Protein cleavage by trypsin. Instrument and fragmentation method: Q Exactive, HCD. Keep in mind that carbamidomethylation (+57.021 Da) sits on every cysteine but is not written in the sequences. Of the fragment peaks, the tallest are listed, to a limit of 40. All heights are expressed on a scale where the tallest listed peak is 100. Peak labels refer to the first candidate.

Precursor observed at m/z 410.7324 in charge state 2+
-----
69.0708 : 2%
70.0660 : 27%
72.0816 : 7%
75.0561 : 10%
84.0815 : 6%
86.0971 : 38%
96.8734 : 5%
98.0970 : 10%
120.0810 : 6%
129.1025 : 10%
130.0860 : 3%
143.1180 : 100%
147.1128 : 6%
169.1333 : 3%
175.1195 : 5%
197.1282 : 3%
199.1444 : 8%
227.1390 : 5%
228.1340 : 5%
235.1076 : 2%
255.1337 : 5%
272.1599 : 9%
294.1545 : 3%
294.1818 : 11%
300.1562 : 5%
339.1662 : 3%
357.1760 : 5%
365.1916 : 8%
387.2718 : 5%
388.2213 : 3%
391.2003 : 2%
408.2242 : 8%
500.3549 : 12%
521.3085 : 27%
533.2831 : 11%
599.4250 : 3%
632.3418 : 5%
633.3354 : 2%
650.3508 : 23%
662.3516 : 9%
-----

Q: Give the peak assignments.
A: 84.0815 = K-NH3 immonium, 86.0971 = L/I immonium, 120.0810 = F immonium, 129.1025 = y1-H2O, 130.0860 = y1-NH3, 143.1180 = a2, 147.1128 = y1, 228.1340 = int. LN, 272.1599 = a3, 294.1818 = y2, 300.1562 = b3, 339.1662 = int. ELN-H2O, 357.1760 = int. ELN, 391.2003 = y3-NH3, 408.2242 = y3, 521.3085 = y4, 632.3418 = y5-H2O, 650.3508 = y5

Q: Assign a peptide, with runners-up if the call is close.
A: GIELNFK
Chance of being right: 0.99

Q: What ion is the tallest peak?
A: The ion observed at m/z 143.1180 is a2. It represents the first 2 residues (GI), charge 1+, minus CO.

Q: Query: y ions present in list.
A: y1, y2, y3, y4 and y5.